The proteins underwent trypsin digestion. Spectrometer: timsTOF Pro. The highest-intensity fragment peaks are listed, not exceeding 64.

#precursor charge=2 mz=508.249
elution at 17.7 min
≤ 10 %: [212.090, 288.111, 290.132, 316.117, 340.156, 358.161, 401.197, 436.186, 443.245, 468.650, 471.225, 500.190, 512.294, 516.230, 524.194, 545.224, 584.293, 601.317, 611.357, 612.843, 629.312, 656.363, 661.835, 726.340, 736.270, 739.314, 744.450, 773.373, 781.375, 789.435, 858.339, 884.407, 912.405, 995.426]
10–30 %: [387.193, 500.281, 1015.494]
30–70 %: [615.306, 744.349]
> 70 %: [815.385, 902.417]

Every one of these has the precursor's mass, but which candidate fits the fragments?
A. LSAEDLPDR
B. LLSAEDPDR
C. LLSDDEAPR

A, which is LSAEDLPDR.

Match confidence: 99%
Peak labels:
mz,ion
358.161,internal EDL
387.193,y3
401.197,b4
500.281,y4
516.230,b5
601.317,a6
615.306,y5
629.312,b6
726.340,y6-H2O
744.349,y6
815.385,y7
884.407,y8-H2O
902.417,y8
1015.494,parent